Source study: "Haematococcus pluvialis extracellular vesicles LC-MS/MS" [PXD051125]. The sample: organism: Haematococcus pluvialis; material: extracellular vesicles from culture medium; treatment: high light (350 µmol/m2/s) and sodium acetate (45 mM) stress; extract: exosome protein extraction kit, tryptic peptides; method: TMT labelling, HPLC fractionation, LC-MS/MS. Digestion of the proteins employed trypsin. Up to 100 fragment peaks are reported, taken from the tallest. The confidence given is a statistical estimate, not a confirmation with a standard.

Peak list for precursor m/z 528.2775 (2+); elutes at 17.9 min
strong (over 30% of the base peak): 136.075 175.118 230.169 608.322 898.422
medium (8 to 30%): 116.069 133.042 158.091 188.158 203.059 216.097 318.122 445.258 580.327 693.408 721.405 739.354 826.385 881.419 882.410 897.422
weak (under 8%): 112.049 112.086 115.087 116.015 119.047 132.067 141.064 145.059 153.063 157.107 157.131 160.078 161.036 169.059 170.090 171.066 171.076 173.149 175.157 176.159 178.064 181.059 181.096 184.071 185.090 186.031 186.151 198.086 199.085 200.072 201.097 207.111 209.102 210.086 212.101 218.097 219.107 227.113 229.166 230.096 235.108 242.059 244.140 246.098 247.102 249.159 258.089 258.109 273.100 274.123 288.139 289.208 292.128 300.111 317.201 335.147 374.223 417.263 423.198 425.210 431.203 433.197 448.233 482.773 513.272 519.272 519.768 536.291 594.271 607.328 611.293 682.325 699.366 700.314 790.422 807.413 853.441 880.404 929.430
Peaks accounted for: y1 +R = 175.118, y2 +C(cam) = 335.147, y3 +I = 448.233, y4 +Y = 611.293, y5 +A = 682.325, y6 +G = 739.354, b1 +(tmt)-S = 317.201, b2 +G = 374.223, b3 +A = 445.258, b4 +Y = 608.322, b5 +I = 721.405, y1-H2O = 157.107, y1-NH3 = 158.091, y2-NH3 = 318.122, y3-NH3 = 431.203, y4-NH3 = 594.271, a1 = 289.208, a3 = 417.263, a4 = 580.327, a5 = 693.408, precursor-H2O++ = 519.272, precursor-NH3++ = 519.768, internal-AY-CO = 207.111, internal-AY = 235.108, internal-IC(cam) = 274.123, internal-GAY = 292.128, imm(R-NH3) = 112.086, imm(C(cam)) = 133.042, imm(Y) = 136.075, tag ion = 230.169
Top candidate: (tmt)-SGAYIC(cam)R - very strong
Elemental formula: C42[13C]4H75N12[15N]O13S
Precursor error: -2.7 ppm
Intensity explained: 60%
Bonds covered: 6 of 6
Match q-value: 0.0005
Source protein: S-adenosylmethionine synthase (HaLaN_07458, A0A699YPH6)
Order taken from the database: none